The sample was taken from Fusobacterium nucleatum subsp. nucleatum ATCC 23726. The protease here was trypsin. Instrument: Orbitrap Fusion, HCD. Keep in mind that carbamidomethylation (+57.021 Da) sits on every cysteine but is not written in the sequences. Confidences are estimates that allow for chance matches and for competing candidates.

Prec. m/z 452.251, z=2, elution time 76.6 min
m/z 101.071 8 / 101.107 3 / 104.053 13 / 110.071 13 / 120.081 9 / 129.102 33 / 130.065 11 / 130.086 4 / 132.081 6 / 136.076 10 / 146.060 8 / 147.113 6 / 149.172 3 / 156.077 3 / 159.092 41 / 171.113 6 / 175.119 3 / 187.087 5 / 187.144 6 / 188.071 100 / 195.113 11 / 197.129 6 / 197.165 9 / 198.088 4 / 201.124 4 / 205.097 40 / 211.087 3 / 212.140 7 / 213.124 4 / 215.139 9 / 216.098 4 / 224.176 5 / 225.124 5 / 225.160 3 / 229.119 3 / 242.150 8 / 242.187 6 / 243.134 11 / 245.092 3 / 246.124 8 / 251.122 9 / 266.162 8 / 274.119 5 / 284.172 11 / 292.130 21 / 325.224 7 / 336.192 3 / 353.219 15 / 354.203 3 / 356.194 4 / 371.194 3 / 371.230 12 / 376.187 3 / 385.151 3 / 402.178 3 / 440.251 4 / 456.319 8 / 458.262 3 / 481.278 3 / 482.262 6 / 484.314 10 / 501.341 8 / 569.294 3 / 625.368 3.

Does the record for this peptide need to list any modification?
Nope.

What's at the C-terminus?
It is tryptophan (W).

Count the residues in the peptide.
The peptide is 7 residues long.

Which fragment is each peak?
205.097 -> y_1, 292.130 -> y_2, 242.187 -> b_2, 371.230 -> b_3, 484.314 -> b_4, 187.087 -> y_1-H2O, 274.119 -> y_2-H2O, 402.178 -> y_3-H2O, 224.176 -> b_2-H2O, 225.160 -> b_2-NH3, 353.219 -> b_3-H2O, 354.203 -> b_3-NH3, 101.107 -> a_1, 456.319 -> a_4, 371.194 -> internal EIQ, 101.071 -> imm(Q), 159.092 -> imm(W)

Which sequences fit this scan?
- KLEIQSW (prob. 99%)

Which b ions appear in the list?
b2, b3 and b4.

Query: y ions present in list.
y1 and y2.

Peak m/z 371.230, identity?
At m/z 371.230: b_3, corresponding to the first 3 residues (KLE), charge 1+.